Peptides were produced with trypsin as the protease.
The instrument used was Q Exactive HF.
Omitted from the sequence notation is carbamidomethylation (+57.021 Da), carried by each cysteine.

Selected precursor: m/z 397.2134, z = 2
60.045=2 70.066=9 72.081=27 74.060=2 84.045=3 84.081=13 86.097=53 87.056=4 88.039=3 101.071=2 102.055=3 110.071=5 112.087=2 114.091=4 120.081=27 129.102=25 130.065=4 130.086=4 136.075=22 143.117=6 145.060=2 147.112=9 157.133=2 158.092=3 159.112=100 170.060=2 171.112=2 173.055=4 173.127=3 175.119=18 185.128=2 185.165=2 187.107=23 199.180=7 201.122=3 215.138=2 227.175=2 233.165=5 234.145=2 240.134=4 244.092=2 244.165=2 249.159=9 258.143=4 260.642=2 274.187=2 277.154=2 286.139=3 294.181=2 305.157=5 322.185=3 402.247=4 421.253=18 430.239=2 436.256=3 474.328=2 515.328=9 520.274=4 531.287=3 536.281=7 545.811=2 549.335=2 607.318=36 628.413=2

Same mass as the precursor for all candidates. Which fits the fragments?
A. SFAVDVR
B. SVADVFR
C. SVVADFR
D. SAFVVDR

Answer: B, SVADVFR.

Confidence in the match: near certain, 99%
Peak identities: {"a(2)": 159.11, "y(5)": 607.32, "Imm-F": 120.08, "Imm-V": 72.08, "b(2)": 187.11, "y(3)": 421.25, "y(1)": 175.12, "y(4)": 536.28, "internal VA-CO": 143.12, "y(2)-NH3": 305.16, "b(3)-H2O": 240.13, "b(3)": 258.14, "y(1)-NH3": 158.09, "internal VAD": 286.14, "y(2)": 322.19, "Imm-D": 88.04, "Imm-R-NH3": 112.09, "internal VA": 171.11, "a(1)": 60.05}